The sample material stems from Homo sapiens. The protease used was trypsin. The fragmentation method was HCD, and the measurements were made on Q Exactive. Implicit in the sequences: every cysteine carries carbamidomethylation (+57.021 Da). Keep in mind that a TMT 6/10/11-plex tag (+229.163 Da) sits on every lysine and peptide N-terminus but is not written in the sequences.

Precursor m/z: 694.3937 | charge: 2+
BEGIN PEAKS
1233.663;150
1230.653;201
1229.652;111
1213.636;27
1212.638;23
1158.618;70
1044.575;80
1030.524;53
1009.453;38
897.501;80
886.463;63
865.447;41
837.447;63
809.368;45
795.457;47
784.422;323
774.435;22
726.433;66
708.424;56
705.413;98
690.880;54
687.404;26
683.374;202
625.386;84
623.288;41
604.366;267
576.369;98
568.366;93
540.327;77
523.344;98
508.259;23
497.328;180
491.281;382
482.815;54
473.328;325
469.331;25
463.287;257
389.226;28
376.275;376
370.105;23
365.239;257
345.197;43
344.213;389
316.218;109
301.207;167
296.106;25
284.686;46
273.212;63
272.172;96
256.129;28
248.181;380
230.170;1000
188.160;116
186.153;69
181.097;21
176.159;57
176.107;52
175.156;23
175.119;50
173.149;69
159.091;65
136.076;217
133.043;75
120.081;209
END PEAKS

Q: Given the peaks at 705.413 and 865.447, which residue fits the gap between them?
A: Taking the difference yields 160.034, in agreement with cysteine (C) with carbamidomethylation, residue mass 160.031.

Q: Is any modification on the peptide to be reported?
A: No.

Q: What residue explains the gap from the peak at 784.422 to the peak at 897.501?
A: Spacing 113.079 -> leucine or isoleucine (L/I), residue mass 113.084.

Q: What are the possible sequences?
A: NFITCFK
Confidence: very high, 99%
Other contenders: n/a

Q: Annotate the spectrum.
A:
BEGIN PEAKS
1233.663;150 [n/a]
1230.653;201 [n/a]
1229.652;111 [n/a]
1213.636;27 [n/a]
1212.638;23 [n/a]
1158.618;70 [n/a]
1044.575;80 [y6]
1030.524;53 [n/a]
1009.453;38 [n/a]
897.501;80 [y5]
886.463;63 [n/a]
865.447;41 [b5]
837.447;63 [a5]
809.368;45 [n/a]
795.457;47 [n/a]
784.422;323 [y4]
774.435;22 [n/a]
726.433;66 [n/a]
708.424;56 [n/a]
705.413;98 [b4]
690.880;54 [n/a]
687.404;26 [b4-H2O]
683.374;202 [y3]
625.386;84 [n/a]
623.288;41 [n/a]
604.366;267 [b3]
576.369;98 [a3]
568.366;93 [n/a]
540.327;77 [n/a]
523.344;98 [y2]
508.259;23 [n/a]
497.328;180 [n/a]
491.281;382 [b2]
482.815;54 [n/a]
473.328;325 [n/a]
469.331;25 [n/a]
463.287;257 [a2]
389.226;28 [n/a]
376.275;376 [y1]
370.105;23 [n/a]
365.239;257 [n/a]
345.197;43 [n/a]
344.213;389 [b1]
316.218;109 [a1]
301.207;167 [n/a]
296.106;25 [n/a]
284.686;46 [n/a]
273.212;63 [n/a]
272.172;96 [n/a]
256.129;28 [n/a]
248.181;380 [n/a]
230.170;1000 [cleaved tag]
188.160;116 [n/a]
186.153;69 [n/a]
181.097;21 [n/a]
176.159;57 [n/a]
176.107;52 [n/a]
175.156;23 [n/a]
175.119;50 [n/a]
173.149;69 [n/a]
159.091;65 [n/a]
136.076;217 [n/a]
133.043;75 [imm. C(cam)]
120.081;209 [imm. F]
END PEAKS

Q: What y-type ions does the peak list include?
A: y1, y2, y3, y4, y5 and y6.

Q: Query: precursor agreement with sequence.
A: Using the theoretical m/z of 694.3940, one obtains an error of -0.5 ppm.

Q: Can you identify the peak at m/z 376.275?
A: Ion y1 is the peak at m/z 376.275: the last residue (K), charge 1+.

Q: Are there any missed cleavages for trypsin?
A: Missed cleavages: none.